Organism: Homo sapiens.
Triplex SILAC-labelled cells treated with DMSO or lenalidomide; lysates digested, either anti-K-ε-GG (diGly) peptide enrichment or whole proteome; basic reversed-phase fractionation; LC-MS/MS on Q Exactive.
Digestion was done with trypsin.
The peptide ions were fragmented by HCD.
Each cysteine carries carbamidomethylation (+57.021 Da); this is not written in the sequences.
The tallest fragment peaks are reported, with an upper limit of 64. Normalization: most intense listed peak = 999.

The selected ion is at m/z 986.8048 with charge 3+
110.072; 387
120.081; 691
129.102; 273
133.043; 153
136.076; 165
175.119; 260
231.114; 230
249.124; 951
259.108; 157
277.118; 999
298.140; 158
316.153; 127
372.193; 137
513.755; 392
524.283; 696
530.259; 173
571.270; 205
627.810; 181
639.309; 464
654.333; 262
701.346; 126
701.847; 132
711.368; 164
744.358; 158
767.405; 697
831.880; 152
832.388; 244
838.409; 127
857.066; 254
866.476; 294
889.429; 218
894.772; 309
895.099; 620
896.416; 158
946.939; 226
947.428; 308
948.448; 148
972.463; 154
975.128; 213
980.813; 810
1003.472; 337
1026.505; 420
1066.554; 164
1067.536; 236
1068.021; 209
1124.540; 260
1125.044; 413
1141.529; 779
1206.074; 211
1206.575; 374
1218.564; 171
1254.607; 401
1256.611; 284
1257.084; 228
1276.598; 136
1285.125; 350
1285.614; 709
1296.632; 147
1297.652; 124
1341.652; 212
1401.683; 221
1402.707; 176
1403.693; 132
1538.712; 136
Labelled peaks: 175.119 is y1+ | 524.283 is y4+ | 639.309 is y5+ | 767.405 is y6+ | 866.476 is y7+ | 1026.505 is y8+ | 513.755 is y8++ | 1141.529 is y9+ | 571.270 is y9++ | 1254.607 is y10+ | 627.810 is y10++ | 1401.683 is y11+ | 701.346 is y11++ | 831.880 is y13++ | 896.416 is y14++ | 946.939 is y15++ | 1003.472 is y16++ | 1124.540 is y18++ | 1206.074 is y19++ | 1256.611 is y20++ | 1341.652 is y22++ | 894.772 is y22+++ | 277.118 is b2+ | 1066.554 is b9+ | 1296.632 is b11+ | 1276.598 is y21-NH3++ | 259.108 is b2-H2O+ | 372.193 is b3-H2O+ | 530.259 is b5-H2O+ | 249.124 is a2+ | 980.813 is precursor-H2O+++ | 120.081 is imm(F) | 133.043 is imm(C(cam)) | 136.076 is imm(Y) | 701.847 is y11++ isotope | 832.388 is y13++ isotope | 1125.044 is y18++ isotope | 1206.575 is y19++ isotope
Candidate: EFLGTYNKLTETCFLDCVKDFTTR - 0.99
Modifications: only the fixed ones; Calculated monoisotopic mass: 2957.3939 Da; Intensity explained: 68%; Bonds covered: 17 of 23; Protein match: Mitochondrial import inner membrane translocase subunit Tim9 (TIMM9, Q9Y5J7); Location: 16-39; Taxon: Homo sapiens